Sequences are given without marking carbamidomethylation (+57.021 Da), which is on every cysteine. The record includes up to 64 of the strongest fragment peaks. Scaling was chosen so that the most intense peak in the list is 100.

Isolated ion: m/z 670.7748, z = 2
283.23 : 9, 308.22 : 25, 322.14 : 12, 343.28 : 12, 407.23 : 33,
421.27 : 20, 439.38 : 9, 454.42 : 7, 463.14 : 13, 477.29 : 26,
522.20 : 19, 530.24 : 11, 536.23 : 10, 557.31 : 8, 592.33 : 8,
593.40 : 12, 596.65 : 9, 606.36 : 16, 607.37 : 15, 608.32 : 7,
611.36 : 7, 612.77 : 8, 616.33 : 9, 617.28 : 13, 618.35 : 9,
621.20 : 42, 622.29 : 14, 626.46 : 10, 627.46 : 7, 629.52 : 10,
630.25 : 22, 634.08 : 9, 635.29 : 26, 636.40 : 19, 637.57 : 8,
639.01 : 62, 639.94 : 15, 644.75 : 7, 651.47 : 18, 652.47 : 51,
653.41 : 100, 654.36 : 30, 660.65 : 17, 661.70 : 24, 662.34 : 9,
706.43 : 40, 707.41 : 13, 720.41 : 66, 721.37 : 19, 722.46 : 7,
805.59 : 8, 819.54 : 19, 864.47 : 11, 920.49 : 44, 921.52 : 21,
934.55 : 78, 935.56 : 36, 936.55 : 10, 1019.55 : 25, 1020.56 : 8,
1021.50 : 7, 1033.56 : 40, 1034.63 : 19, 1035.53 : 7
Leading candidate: unknown
Measured neutral mass: 1339.535 Da

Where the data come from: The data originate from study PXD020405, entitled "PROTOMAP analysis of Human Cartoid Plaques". Species of origin: Homo sapiens. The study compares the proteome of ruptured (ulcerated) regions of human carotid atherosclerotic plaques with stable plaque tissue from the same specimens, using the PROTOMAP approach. Experimental condition: material: carotid atherosclerotic plaque tissue; clinical group: carotid atherosclerosis; method: SDS-PAGE in-gel tryptic digest, label-free LC-MS/MS; fraction: gel band 5. The digesting enzyme was trypsin. Tandem mass spectra were obtained by CID. Fragment m/z values are accurate only to about 0.5.